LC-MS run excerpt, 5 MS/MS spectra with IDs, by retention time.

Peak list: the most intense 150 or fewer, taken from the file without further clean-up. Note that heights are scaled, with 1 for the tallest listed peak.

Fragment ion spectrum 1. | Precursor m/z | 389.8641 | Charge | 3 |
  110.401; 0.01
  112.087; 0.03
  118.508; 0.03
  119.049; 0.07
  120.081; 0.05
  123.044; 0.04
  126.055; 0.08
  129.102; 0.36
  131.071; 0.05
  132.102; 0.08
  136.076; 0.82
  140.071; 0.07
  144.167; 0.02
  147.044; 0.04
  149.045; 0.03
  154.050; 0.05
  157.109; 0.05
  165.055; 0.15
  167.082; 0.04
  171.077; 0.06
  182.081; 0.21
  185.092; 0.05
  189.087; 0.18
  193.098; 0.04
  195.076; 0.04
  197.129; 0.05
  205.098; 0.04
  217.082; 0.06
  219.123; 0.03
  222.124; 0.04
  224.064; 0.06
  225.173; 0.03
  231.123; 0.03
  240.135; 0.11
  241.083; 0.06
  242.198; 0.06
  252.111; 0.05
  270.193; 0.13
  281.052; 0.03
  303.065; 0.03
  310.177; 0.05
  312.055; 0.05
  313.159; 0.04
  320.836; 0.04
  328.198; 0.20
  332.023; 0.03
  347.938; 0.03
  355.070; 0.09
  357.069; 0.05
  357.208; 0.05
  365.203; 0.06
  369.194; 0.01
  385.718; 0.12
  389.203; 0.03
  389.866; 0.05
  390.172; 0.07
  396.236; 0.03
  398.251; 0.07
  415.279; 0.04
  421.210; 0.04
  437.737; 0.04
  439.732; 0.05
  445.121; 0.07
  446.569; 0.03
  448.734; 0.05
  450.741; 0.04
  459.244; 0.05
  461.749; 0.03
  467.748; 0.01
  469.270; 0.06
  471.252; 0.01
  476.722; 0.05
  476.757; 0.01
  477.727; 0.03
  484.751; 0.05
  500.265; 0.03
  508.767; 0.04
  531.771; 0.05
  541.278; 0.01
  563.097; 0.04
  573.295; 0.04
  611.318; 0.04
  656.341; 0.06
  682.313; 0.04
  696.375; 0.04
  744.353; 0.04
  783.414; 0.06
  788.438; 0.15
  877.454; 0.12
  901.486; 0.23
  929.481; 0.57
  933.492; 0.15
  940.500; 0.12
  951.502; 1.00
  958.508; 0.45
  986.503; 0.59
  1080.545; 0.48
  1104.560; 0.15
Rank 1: SEIRSRAEGY - secure, 99%
Precursor neutral mass: 1166.570 Da | Order not fixed by the main ion series: I3-R4, A7-E8
Ions assigned:
| m/z | ion |
|---|---|
| 182.081 | y1 |
| 682.313 | y6 |
| 951.502 | y8 |
| 1080.545 | y9 |
| 217.082 | b2 |
| 573.295 | b5 |
| 365.203 | b6²⁺ |
| 929.481 | b8 |
| 986.503 | b9 |
| 933.492 | y8-H2O |
| 531.771 | y9-H2O²⁺ |
| 783.414 | b7-NH3 |
| 484.751 | b9-H2O²⁺ |
| 189.087 | a2 |
| 901.486 | a8 |
| 958.508 | a9 |
| 389.866 | parent³⁺ |
| 242.198 | int. IR-CO |
| 270.193 | int. IR |
| 112.087 | R-NH3 immonium |
| 136.076 | Y immonium |

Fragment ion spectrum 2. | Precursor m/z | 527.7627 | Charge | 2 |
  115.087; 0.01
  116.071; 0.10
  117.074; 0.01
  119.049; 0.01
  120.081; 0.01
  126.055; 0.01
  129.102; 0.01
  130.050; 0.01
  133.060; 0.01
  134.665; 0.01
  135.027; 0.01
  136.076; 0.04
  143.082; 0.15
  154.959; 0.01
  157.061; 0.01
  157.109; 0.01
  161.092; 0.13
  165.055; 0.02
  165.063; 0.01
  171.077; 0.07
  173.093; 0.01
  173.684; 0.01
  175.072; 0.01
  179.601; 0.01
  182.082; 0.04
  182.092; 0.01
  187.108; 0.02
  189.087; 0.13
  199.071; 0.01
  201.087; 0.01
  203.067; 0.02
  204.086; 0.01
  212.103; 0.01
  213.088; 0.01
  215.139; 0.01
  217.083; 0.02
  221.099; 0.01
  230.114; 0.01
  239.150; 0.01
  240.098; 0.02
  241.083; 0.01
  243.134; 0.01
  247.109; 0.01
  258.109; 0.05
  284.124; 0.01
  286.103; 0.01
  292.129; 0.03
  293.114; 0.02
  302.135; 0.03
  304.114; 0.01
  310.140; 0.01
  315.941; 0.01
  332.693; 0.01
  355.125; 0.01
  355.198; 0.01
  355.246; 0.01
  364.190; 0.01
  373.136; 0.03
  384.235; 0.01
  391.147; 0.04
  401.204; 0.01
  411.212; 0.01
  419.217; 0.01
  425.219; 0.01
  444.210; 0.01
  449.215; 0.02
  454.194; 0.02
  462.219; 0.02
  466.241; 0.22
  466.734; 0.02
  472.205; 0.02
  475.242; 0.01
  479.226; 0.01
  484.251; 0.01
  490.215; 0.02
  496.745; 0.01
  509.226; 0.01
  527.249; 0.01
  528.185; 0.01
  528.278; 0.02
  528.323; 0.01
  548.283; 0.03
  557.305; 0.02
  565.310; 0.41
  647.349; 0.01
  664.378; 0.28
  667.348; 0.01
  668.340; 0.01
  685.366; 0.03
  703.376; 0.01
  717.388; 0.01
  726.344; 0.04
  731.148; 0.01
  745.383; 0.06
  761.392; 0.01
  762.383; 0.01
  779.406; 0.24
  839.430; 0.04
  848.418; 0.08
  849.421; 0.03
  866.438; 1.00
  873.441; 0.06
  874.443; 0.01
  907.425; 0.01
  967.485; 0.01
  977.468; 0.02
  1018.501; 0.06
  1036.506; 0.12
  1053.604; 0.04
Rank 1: STSDVVRQY - secure, 99%
Precursor neutral mass: 1053.511 Da | Order not fixed by the main ion series: none
Ions assigned:
| m/z | ion |
|---|---|
| 182.082 | y1 |
| 310.140 | y2 |
| 466.241 | y3 |
| 565.310 | y4 |
| 664.378 | y5 |
| 332.693 | y5²⁺ |
| 779.406 | y6 |
| 866.438 | y7 |
| 967.485 | y8 |
| 484.251 | y8²⁺ |
| 189.087 | b2 |
| 391.147 | b4 |
| 490.215 | b5 |
| 745.383 | b7 |
| 873.441 | b8 |
| 292.129 | y2-H2O |
| 293.114 | y2-NH3 |
| 449.215 | y3-NH3 |
| 548.283 | y4-NH3 |
| 647.349 | y5-NH3 |
| 761.392 | y6-H2O |
| 762.383 | y6-NH3 |
| 475.242 | y8-H2O²⁺ |
| 171.077 | b2-H2O |
| 258.109 | b3-H2O |
| 373.136 | b4-H2O |
| 472.205 | b5-H2O |
| 364.190 | b7-H2O²⁺ |
| 161.092 | a2 |
| 462.219 | a5 |
| 717.388 | a7 |
| 175.072 | int. SD-CO |
| 203.067 | int. SD |
| 284.124 | int. SDV-H2O |
| 286.103 | int. TSD-H2O |
| 302.135 | int. SDV |
| 304.114 | int. TSD |
| 355.246 | int. VVR |
| 384.235 | int. VRQ |
| 401.204 | int. SDVV |
| 136.076 | Y immonium |
| 874.443 | b8 isotope |

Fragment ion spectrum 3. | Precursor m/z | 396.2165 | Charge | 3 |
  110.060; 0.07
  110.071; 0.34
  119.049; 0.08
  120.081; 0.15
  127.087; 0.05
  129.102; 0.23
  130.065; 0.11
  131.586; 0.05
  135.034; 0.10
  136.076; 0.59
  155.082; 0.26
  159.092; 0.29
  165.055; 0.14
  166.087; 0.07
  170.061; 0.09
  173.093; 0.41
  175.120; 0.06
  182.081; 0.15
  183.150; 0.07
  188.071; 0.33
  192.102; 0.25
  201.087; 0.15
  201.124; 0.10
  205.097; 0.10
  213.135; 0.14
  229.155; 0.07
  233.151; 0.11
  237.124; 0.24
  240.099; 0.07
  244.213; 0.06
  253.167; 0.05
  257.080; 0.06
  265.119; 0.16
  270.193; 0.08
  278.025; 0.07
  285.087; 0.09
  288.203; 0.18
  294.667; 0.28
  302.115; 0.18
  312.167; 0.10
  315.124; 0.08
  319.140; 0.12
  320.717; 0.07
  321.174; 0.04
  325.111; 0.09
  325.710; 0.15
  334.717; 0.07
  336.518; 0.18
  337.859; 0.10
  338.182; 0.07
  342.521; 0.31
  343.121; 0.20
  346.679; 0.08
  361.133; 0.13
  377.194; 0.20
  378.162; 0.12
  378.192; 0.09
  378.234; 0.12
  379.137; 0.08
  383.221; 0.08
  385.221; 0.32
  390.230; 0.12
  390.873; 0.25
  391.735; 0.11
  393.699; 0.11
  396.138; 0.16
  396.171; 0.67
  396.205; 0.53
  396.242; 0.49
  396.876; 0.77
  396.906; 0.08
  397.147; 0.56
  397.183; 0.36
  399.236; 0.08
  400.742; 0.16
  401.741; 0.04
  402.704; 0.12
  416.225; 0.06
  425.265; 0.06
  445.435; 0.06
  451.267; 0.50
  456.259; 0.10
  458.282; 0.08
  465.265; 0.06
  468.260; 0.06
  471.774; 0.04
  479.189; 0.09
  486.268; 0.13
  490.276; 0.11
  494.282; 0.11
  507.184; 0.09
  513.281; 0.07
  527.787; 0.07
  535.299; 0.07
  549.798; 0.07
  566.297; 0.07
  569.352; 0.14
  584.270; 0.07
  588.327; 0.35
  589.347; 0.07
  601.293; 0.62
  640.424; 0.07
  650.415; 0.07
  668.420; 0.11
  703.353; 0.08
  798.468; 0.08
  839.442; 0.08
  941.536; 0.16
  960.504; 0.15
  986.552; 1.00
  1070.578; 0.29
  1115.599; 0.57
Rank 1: AEVRANKVNW - secure, 99%
Precursor neutral mass: 1185.628 Da | Order not fixed by the main ion series: V3-R4, A5-N6
Ions assigned:
| m/z | ion |
|---|---|
| 205.097 | y1 |
| 319.140 | y2 |
| 986.552 | y8 |
| 1115.599 | y9 |
| 201.087 | b2 |
| 456.259 | b4 |
| 321.174 | b6²⁺ |
| 385.221 | b7²⁺ |
| 302.115 | y2-NH3 |
| 312.167 | b6-H2O²⁺ |
| 173.093 | a2 |
| 159.092 | W immonium |
Likely co-fragmented peptide: RLDTDHLRY [z=3] - y1 182.081, b2 270.193, y2 338.182, y3 451.267, b4 486.268, y4 588.327, b5 601.293, y5 703.353

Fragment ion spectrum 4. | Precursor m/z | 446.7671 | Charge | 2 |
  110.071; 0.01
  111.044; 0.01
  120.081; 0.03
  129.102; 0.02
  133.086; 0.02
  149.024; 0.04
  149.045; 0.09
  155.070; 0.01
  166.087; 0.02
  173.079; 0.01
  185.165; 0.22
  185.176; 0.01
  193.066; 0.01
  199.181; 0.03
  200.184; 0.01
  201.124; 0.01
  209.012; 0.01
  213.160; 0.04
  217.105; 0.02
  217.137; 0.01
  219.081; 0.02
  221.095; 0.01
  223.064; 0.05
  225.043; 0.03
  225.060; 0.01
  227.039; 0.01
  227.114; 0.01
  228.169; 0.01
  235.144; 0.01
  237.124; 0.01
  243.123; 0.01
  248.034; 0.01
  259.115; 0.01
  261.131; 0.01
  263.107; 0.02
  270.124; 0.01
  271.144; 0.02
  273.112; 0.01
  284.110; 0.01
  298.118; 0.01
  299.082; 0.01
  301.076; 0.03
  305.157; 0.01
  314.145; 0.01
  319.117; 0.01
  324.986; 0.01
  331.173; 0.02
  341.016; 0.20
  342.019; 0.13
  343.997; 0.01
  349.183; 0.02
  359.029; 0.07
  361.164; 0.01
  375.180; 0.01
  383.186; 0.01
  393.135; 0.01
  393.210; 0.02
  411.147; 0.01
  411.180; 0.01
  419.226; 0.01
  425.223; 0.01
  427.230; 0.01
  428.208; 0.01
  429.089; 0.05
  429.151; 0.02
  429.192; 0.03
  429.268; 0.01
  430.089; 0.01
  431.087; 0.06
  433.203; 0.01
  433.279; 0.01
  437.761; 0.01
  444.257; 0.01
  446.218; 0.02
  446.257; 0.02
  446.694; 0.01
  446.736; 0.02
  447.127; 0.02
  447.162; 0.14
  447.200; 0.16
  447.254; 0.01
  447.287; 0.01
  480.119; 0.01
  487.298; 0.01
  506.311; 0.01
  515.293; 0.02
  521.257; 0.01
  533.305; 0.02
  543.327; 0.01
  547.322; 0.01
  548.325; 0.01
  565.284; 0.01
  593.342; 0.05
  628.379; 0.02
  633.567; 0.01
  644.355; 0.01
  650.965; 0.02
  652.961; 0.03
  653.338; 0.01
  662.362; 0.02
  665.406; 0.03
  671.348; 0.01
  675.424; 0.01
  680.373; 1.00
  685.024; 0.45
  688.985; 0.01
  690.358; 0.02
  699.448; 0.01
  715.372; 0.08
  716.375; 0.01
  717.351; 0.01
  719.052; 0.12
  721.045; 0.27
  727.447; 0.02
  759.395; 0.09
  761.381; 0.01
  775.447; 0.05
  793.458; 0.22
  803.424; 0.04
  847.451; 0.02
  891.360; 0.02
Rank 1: VLSSRLAF - secure, 99%
Precursor neutral mass: 891.520 Da | Order not fixed by the main ion series: none
Ions assigned:
| m/z | ion |
|---|---|
| 166.087 | y1 |
| 237.124 | y2 |
| 506.311 | y4 |
| 593.342 | y5 |
| 680.373 | y6 |
| 793.458 | y7 |
| 213.160 | b2 |
| 543.327 | b5 |
| 727.447 | b7 |
| 662.362 | y6-H2O |
| 775.447 | y7-H2O |
| 185.165 | a2 |
| 699.448 | a7 |
| 437.761 | parent-H2O²⁺ |
| 201.124 | int. LS |
| 331.173 | int. SSR |
| 444.257 | int. LSSR |
| 120.081 | F immonium |

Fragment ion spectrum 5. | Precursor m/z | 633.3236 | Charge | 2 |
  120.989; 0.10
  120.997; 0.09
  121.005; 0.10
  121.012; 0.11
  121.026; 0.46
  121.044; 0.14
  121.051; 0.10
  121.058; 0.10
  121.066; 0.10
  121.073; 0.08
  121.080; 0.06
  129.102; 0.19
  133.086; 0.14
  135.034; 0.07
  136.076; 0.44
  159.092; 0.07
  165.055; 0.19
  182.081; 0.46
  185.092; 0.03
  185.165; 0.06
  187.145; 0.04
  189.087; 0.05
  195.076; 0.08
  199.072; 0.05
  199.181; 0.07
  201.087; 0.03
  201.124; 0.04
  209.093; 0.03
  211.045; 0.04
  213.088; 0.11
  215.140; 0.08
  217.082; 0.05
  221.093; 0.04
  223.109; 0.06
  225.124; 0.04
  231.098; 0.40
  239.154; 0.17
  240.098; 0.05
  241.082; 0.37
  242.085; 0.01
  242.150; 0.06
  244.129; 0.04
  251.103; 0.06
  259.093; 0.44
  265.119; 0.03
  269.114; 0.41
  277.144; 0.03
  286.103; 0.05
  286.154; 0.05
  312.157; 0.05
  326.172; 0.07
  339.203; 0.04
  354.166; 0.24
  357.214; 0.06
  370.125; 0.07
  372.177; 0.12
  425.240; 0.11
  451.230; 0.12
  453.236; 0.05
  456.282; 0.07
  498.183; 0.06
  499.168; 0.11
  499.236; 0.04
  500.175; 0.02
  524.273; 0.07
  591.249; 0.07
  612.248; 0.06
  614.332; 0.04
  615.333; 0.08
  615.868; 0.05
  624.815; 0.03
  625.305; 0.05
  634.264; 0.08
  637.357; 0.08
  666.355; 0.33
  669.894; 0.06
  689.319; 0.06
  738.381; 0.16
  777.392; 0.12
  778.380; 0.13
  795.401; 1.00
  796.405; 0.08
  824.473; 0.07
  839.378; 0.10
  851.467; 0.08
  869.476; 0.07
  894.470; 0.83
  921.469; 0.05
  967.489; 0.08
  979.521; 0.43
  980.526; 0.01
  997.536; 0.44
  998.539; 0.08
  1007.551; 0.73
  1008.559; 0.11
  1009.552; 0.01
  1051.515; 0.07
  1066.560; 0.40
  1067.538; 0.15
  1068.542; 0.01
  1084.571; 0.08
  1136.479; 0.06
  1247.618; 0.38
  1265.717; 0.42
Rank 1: EELVERLQSY - secure, 99%
Precursor neutral mass: 1264.633 Da | Order not fixed by the main ion series: R6-L7
Ions assigned:
| m/z | ion |
|---|---|
| 182.081 | y1 |
| 269.114 | y2 |
| 666.355 | y5 |
| 795.401 | y6 |
| 894.470 | y7 |
| 1007.551 | y8 |
| 259.093 | b2 |
| 372.177 | b3 |
| 869.476 | b7 |
| 997.536 | b8 |
| 1084.571 | b9 |
| 251.103 | y2-H2O |
| 777.392 | y6-H2O |
| 778.380 | y6-NH3 |
| 241.082 | b2-H2O |
| 354.166 | b3-H2O |
| 453.236 | b4-H2O |
| 738.381 | b6-H2O |
| 851.467 | b7-H2O |
| 979.521 | b8-H2O |
| 1066.560 | b9-H2O |
| 1067.538 | b9-NH3 |
| 231.098 | a2 |
| 624.815 | parent-NH3²⁺ |
| 242.150 | int. LQ |
| 286.154 | int. ER |
| 136.076 | Y immonium |
| 242.085 | b2-H2O isotope |
| 796.405 | y6 isotope |
| 980.526 | b8-H2O isotope |
| 998.539 | b8 isotope |
| 1008.559 | y8 isotope |
| 1068.542 | b9-NH3 isotope |

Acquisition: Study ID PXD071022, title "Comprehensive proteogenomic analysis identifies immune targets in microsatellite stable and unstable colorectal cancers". Sampled organism(s): Homo sapiens. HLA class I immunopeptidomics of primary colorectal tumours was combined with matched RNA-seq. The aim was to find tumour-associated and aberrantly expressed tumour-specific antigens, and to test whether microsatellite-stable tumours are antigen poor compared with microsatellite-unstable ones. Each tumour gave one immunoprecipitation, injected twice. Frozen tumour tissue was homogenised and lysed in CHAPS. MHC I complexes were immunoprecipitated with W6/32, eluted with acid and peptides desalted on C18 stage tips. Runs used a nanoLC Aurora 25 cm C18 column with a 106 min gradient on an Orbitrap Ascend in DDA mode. The sample: material: primary tumor tissue (colon); clinical group: colorectal signet ring cell carcinoma; extract: HLA class I peptides (W6/32 immunoprecipitation). Prep note: protease digestion skipped. Recorded on Orbitrap Ascend.